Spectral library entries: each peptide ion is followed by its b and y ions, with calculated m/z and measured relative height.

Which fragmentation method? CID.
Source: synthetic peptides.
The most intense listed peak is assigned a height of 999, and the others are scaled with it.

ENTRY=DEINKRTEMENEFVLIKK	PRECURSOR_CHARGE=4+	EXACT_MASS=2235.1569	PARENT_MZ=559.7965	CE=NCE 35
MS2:
- 200.820  46 <y5^3>
- 245.077  74 <b2>
- 249.842  5 <y6^3>
- 251.192  46 <y4^2>
- 252.805  7 <b6^3>
- 275.208  49 <y2>
- 286.487  12 <b7^3>
- 292.857  5 <y7^3>
- 300.653  48 <b5^2>
- 300.726  48 <y5^2>
- 329.502  11 <b8^3>
- 358.161  35 <b3>
- 373.182  26 <b9^3>
- 373.885  2 <y9^3>
- 374.260  146 <y6^2>
- 378.704  16 <b6^2>
- 388.292  125 <y3>
- 416.196  16 <b10^3>
- 417.565  17 <y10^3>
- 429.227  43 <b7^2>
- 454.210  59 <b11^3>
- 460.579  21 <y11^3>
- 472.204  227 <b4>
- 493.749  48 <b8^2>
- 495.803  66 <y8^2>
- 497.224  83 <b12^3>
- 501.376  569 <y4>
- 546.247  181 <b13^3>
- 546.296  181 <y13^3>
- 579.270  24 <b14^3>
- 588.994  44 <y14^3>
- 600.299  393 <b5>
- 600.444  393 <y5>
- 623.790  164 <b10^2>
- 625.844  52 <y10^2>
- 627.008  127 <y15^3>
- 654.659  66 <b16^3>
- 664.703  125 <y16^3>
- 680.812  334 <b11^2>
- 690.366  52 <y11^2>
- 697.358  119 <b17^3>
- 745.333  999 <b12^2>
- 747.513  192 <y6>
- 756.400  48 <b6>
- 818.867  449 <b13^2>
- 818.940  449 <y13^2>
- 857.448  13 <b7>
- 868.401  175 <b14^2>
- 876.555  22 <y7>
- 924.943  66 <b15^2>
- 981.485  61 <b16^2>
- 986.490  13 <b8>
- 990.598  11 <y8>
- 996.551  2 <y16^2>
- 1117.531  5 <b9>
- 1119.641  4 <y9>
- 1246.573  5 <b10>
- 1360.616  1 <b11>
- 1379.724  1 <y11>
- 1489.659  1 <b12>

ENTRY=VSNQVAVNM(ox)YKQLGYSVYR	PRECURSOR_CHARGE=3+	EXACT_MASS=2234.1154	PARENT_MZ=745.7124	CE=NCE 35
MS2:
- 219.129  1 <y3^2>
- 301.151  7 <b3>
- 338.182  29 <y2>
- 344.177  9 <y5^2>
- 429.209  82 <b4>
- 429.229  82 <y7^2>
- 437.251  19 <y3>
- 493.259  37 <y8^2>
- 524.283  99 <y4>
- 528.278  128 <b5>
- 557.306  39 <y9^2>
- 599.315  53 <b6>
- 638.838  27 <y10^2>
- 687.346  128 <y5>
- 689.843  123 <b12^2>
- 698.383  84 <b7>
- 712.356  74 <y11^2>
- 744.367  1 <y6>
- 769.377  272 <y12^2>
- 774.896  56 <b14^2>
- 812.426  9 <b8>
- 818.911  195 <y13^2>
- 854.430  999 <y14^2>
- 856.427  63 <b15^2>
- 857.452  90 <y7>
- 899.943  17 <b16^2>
- 903.964  466 <y15^2>
- 949.477  10 <b17^2>
- 959.461  51 <b9>
- 985.510  60 <y8>
- 1031.009  8 <b18^2>
- 1113.605  4 <y9>
- 1122.525  18 <b10>
- 1250.620  17 <b11>
- 1276.668  2 <y10>
- 1378.678  1 <b12>
- 1707.852  1 <y14>

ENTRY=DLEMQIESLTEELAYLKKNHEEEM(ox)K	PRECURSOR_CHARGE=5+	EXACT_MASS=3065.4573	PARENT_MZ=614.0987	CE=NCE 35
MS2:
- 212.099  6 <y3^2>
- 229.118  251 <b2>
- 273.450  2 <y6^3>
- 294.148  40 <y2>
- 311.464  5 <y7^3>
- 341.142  17 <y5^2>
- 354.162  29 <y8^3>
- 358.161  243 <b3>
- 409.671  8 <y6^2>
- 423.191  21 <y3>
- 434.555  7 <y10^3>
- 466.693  17 <y7^2>
- 489.201  238 <b4>
- 512.589  49 <y12^3>
- 550.284  77 <y13^3>
- 552.233  31 <y4>
- 593.298  153 <y14^3>
- 594.788  110 <y9^2>
- 617.260  223 <b5>
- 651.330  29 <y10^2>
- 681.276  20 <y5>
- 712.370  70 <b18^3>
- 732.861  214 <y11^2>
- 750.384  42 <b19^3>
- 768.380  696 <y12^2>
- 817.409  316 <y20^3>
- 818.335  999 <y6>
- 824.922  25 <y13^2>
- 859.387  134 <b7>
- 860.095  204 <y21^3>
- 889.443  28 <y14^2>
- 903.775  8 <y22^3>
- 932.378  25 <y7>
- 946.419  130 <b8>
- 984.484  5 <y24^3>
- 1004.488  26 <y16^2>
- 1059.503  26 <b9>
- 1060.473  17 <y8>
- 1104.546  9 <y18^2>
- 1160.550  10 <b10>
- 1169.068  1 <y19^2>
- 1225.610  1 <y20^2>
- 1258.123  1 <b21^2>
- 1418.635  2 <b12>

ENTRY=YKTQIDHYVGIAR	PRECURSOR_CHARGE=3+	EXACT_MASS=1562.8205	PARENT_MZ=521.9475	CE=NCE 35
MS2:
- 261.140  3 <b4^2>
- 292.166  2 <b2>
- 317.682  2 <b5^2>
- 416.262  10 <y4>
- 443.725  109 <b7^2>
- 521.272  1 <b4>
- 522.285  18 <y9^2>
- 586.315  57 <y10^2>
- 603.301  9 <b10^2>
- 636.838  999 <y11^2>
- 678.393  308 <y6>
- 695.362  26 <b12^2>
- 700.886  165 <y12^2>
- 749.383  78 <b6>
- 815.452  57 <y7>
- 886.442  76 <b7>
- 930.479  59 <y8>
- 1043.563  39 <y9>
- 1049.505  5 <b8>
- 1148.573  1 <b9>
- 1171.622  2 <y10>
- 1205.595  1 <b10>
- 1272.670  1 <y11>
- 1318.679  1 <b11>

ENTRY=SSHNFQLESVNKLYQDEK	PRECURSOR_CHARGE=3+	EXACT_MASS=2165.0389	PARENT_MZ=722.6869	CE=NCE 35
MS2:
- 260.124  6 <y4^2>
- 276.155  187 <y2>
- 287.124  1 <b5^2>
- 312.130  40 <b3>
- 351.154  6 <b6^2>
- 391.182  53 <y3>
- 398.198  22 <y6^2>
- 426.173  60 <b4>
- 462.245  24 <y7^2>
- 472.217  14 <b8^2>
- 515.733  21 <b9^2>
- 519.241  98 <y4>
- 519.267  98 <y8^2>
- 565.267  18 <b10^2>
- 568.801  30 <y9^2>
- 573.242  84 <b5>
- 612.317  219 <y10^2>
- 622.289  15 <b11^2>
- 676.838  61 <y11^2>
- 682.304  284 <y5>
- 686.336  53 <b12^2>
- 701.300  184 <b6>
- 733.380  32 <y12^2>
- 742.878  48 <b13^2>
- 795.388  268 <y6>
- 797.410  180 <y13^2>
- 814.384  89 <b7>
- 824.410  93 <b14^2>
- 870.944  466 <y14^2>
- 888.439  88 <b15^2>
- 923.483  113 <y7>
- 927.965  999 <y15^2>
- 943.427  149 <b8>
- 945.953  818 <b16^2>
- 996.495  191 <y16^2>
- 1010.474  189 <b17^2>
- 1030.459  42 <b9>
- 1037.526  164 <y8>
- 1129.527  49 <b10>
- 1136.595  46 <y9>
- 1223.627  47 <y10>
- 1243.570  34 <b11>
- 1352.669  17 <y11>
- 1371.665  7 <b12>
- 1465.753  26 <y12>
- 1484.749  8 <b13>
- 1593.812  1 <y13>

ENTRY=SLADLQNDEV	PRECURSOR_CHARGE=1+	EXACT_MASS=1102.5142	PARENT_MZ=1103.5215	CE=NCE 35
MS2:
- 362.156  3 <y3>
- 387.187  37 <b4>
- 476.199  38 <y4>
- 500.271  152 <b5>
- 604.257  324 <y5>
- 628.330  265 <b6>
- 717.341  173 <y6>
- 742.373  178 <b7>
- 832.368  93 <y7>
- 857.400  575 <b8>
- 903.405  238 <y8>
- 986.443  999 <b9>
- 1016.490  10 <y9>

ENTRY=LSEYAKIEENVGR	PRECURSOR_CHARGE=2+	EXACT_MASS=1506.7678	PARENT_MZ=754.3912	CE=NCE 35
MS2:
- 232.140  21 <y2>
- 330.166  38 <b3>
- 331.209  30 <y3>
- 352.172  4 <y6^2>
- 403.226  1 <b7^2>
- 445.252  183 <y4>
- 472.762  91 <y8^2>
- 493.229  38 <b4>
- 508.280  56 <y9^2>
- 532.269  2 <b9^2>
- 564.266  97 <b5>
- 574.294  253 <y5>
- 589.290  8 <b10^2>
- 589.812  302 <y10^2>
- 654.333  203 <y11^2>
- 667.335  10 <b12^2>
- 692.361  67 <b6>
- 697.849  302 <y12^2>
- 703.337  811 <y6>
- 805.445  217 <b7>
- 816.421  999 <y7>
- 934.488  97 <b8>
- 944.516  632 <y8>
- 1015.553  391 <y9>
- 1063.531  88 <b9>
- 1177.573  14 <b10>
- 1178.616  113 <y10>
- 1276.642  26 <b11>
- 1307.659  24 <y11>
- 1333.663  12 <b12>
- 1394.691  5 <y12>

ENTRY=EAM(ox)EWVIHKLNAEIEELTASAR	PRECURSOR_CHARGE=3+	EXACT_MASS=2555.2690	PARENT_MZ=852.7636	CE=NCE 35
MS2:
- 246.156  11 <y2>
- 253.140  3 <y5^2>
- 309.682  5 <y6^2>
- 333.188  95 <y3>
- 348.122  26 <b3>
- 374.203  12 <y7^2>
- 404.225  180 <y4>
- 477.165  26 <b4>
- 495.267  17 <y9^2>
- 505.273  435 <y5>
- 570.779  34 <b9^2>
- 595.307  25 <y11^2>
- 618.357  454 <y6>
- 627.321  121 <b10^2>
- 652.328  38 <y12^2>
- 663.244  97 <b5>
- 684.342  143 <b11^2>
- 708.870  16 <y13^2>
- 719.861  91 <b12^2>
- 747.400  445 <y7>
- 762.313  250 <b6>
- 772.918  461 <y14^2>
- 784.382  209 <b13^2>
- 840.924  999 <b14^2>
- 841.447  999 <y15^2>
- 875.397  119 <b7>
- 876.442  902 <y8>
- 897.989  550 <y16^2>
- 905.446  272 <b15^2>
- 947.523  211 <y17^2>
- 969.967  128 <b16^2>
- 989.526  518 <y9>
- 1012.456  128 <b8>
- 1026.509  196 <b17^2>
- 1077.033  128 <b18^2>
- 1105.084  103 <y19^2>
- 1112.551  179 <b19^2>
- 1118.569  299 <y10>
- 1140.551  67 <b9>
- 1156.067  73 <b20^2>
- 1178.602  103 <y20^2>
- 1189.606  214 <y11>
- 1191.586  96 <b21^2>
- 1253.635  30 <b10>
- 1303.649  231 <y12>
- 1367.678  25 <b11>
- 1416.733  79 <y13>
- 1438.715  8 <b12>
- 1544.828  18 <y14>
- 1567.757  8 <b13>
- 1680.841  2 <b14>
- 1681.887  11 <y15>
- 1794.971  1 <y16>
- 1809.884  2 <b15>
- 1894.039  3 <y17>

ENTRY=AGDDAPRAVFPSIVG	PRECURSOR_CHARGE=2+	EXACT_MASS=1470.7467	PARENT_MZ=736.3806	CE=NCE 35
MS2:
- 244.093  1 <b3>
- 288.192  6 <y3>
- 342.159  1 <b7^2>
- 359.120  11 <b4>
- 375.224  2 <y4>
- 427.212  12 <b9^2>
- 430.157  17 <b5>
- 472.277  263 <y5>
- 473.279  51 <y9^2>
- 500.746  10 <b10^2>
- 521.806  3 <y10^2>
- 527.210  4 <b6>
- 549.272  33 <b11^2>
- 557.324  6 <y11^2>
- 592.788  37 <b12^2>
- 614.838  3 <y12^2>
- 619.345  220 <y6>
- 649.330  615 <b13^2>
- 672.351  4 <y13^2>
- 683.311  13 <b7>
- 698.865  999 <b14^2>
- 718.413  22 <y7>
- 754.348  14 <b8>
- 789.451  4 <y8>
- 853.416  309 <b9>
- 945.552  4 <y9>
- 1000.485  529 <b10>
- 1042.604  53 <y10>
- 1097.537  5 <b11>
- 1113.641  15 <y11>
- 1184.569  24 <b12>
- 1228.668  1 <y12>
- 1297.654  60 <b13>

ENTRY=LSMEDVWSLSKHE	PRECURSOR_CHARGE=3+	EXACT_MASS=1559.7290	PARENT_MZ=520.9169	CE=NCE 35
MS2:
- 148.060  1 <y1>
- 201.123  101 <b2>
- 207.111  1 <y3^2>
- 250.627  1 <y4^2>
- 285.119  7 <y2>
- 307.169  2 <y5^2>
- 332.164  2 <b3>
- 350.685  8 <y6^2>
- 413.214  6 <y3>
- 443.725  15 <y7^2>
- 461.206  7 <b4>
- 493.259  51 <y8^2>
- 500.246  22 <y4>
- 550.772  43 <y9^2>
- 576.233  9 <b5>
- 613.330  10 <y5>
- 615.293  230 <y10^2>
- 638.816  1 <b11^2>
- 675.302  7 <b6>
- 680.814  999 <y11^2>
- 700.362  18 <y6>
- 707.345  19 <b12^2>
- 724.330  592 <y12^2>
- 861.381  3 <b7>
- 886.442  7 <y7>
- 948.413  2 <b8>
- 985.510  3 <y8>
- 1061.497  1 <b9>
- 1100.537  1 <y9>
- 1229.580  1 <y10>
- 1276.624  1 <b11>

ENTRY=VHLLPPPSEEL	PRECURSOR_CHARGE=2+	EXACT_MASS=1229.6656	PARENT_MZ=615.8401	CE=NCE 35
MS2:
- 237.135  45 <b2>
- 261.145  22 <y2>
- 329.208  20 <b6^2>
- 350.219  239 <b3>
- 377.734  12 <b7^2>
- 390.187  23 <y3>
- 421.250  7 <b8^2>
- 463.303  897 <b4>
- 477.219  84 <y4>
- 485.771  135 <b9^2>
- 550.293  514 <b10^2>
- 560.355  138 <b5>
- 566.306  20 <y10^2>
- 574.272  54 <y5>
- 657.408  46 <b6>
- 671.325  131 <y6>
- 754.461  12 <b7>
- 768.377  999 <y7>
- 841.493  51 <b8>
- 881.461  24 <y8>
- 970.536  151 <b9>
- 994.546  6 <y9>
- 1099.578  55 <b10>

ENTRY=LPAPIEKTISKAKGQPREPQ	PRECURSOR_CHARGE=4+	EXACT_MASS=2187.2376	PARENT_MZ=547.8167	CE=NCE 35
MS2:
- 211.144  31 <b2>
- 244.129  17 <y2>
- 265.140  1 <y4^2>
- 282.181  24 <b3>
- 313.666  3 <y5^2>
- 313.838  3 <y8^3>
- 337.517  1 <y9^3>
- 373.172  1 <y3>
- 375.231  2 <b7^2>
- 377.696  2 <y6^2>
- 379.234  5 <b4>
- 380.216  1 <y10^3>
- 393.576  5 <b11^3>
- 406.206  2 <y7^2>
- 409.226  7 <y11^3>
- 417.255  6 <b12^3>
- 425.755  3 <b8^2>
- 446.921  21 <y12^3>
- 459.954  9 <b13^3>
- 470.254  11 <y8^2>
- 480.604  71 <y13^3>
- 492.318  87 <b5>
- 505.773  19 <y9^2>
- 521.647  13 <b15^3>
- 523.302  32 <y14^3>
- 525.813  19 <b10^2>
- 529.273  22 <y4>
- 553.998  1 <b16^3>
- 566.316  11 <y15^3>
- 569.820  8 <y10^2>
- 589.861  4 <b11^2>
- 613.336  84 <y11^2>
- 621.361  16 <b6>
- 625.379  9 <b12^2>
- 626.326  35 <y5>
- 636.362  926 <y17^3>
- 649.046  128 <b18^3>
- 660.041  664 <y18^3>
- 669.878  33 <y12^2>
- 689.427  12 <b13^2>
- 692.392  999 <y19^3>
- 717.938  6 <b14^2>
- 720.402  52 <y13^2>
- 749.456  27 <b7>
- 754.384  5 <y6>
- 781.967  3 <b15^2>
- 784.449  16 <y14^2>
- 811.406  22 <y7>
- 830.493  1 <b16^2>
- 848.971  21 <y15^2>
- 850.503  7 <b8>
- 905.513  5 <y16^2>
- 908.544  5 <b17^2>
- 939.501  2 <y8>
- 954.039  31 <y17^2>
- 963.587  2 <b9>
- 989.558  2 <y18^2>
- 1010.538  2 <y9>
- 1021.591  1 <b19^2>
- 1050.619  1 <b10>
- 1225.665  1 <y11>
- 1249.751  1 <b12>

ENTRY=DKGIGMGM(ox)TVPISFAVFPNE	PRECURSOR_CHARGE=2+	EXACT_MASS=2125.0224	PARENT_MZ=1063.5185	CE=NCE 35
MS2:
- 301.151  1 <b3>
- 359.156  249 <y3>
- 414.235  16 <b4>
- 471.256  11 <b5>
- 506.225  306 <y4>
- 552.265  26 <b11^2>
- 602.297  15 <b6>
- 605.293  31 <y5>
- 652.323  12 <b13^2>
- 659.318  17 <b7>
- 676.330  42 <y6>
- 725.857  15 <b14^2>
- 761.376  19 <b15^2>
- 806.354  40 <b8>
- 810.910  66 <b16^2>
- 823.398  50 <y7>
- 884.444  73 <b17^2>
- 907.401  59 <b9>
- 910.430  84 <y8>
- 932.970  104 <b18^2>
- 989.992  334 <b19^2>
- 1006.470  999 <b10>
- 1023.515  48 <y9>
- 1103.522  50 <b11>
- 1120.567  749 <y10>
- 1216.606  160 <b12>
- 1219.636  47 <y11>
- 1303.638  40 <b13>
- 1320.683  21 <y12>
- 1450.707  79 <b14>
- 1467.719  12 <y13>
- 1521.744  83 <b15>
- 1524.740  21 <y14>
- 1620.812  385 <b16>
- 1655.781  12 <y15>
- 1712.802  27 <y16>
- 1767.881  573 <b17>
- 1825.886  3 <y17>
- 1864.934  2 <b18>
- 1882.908  11 <y18>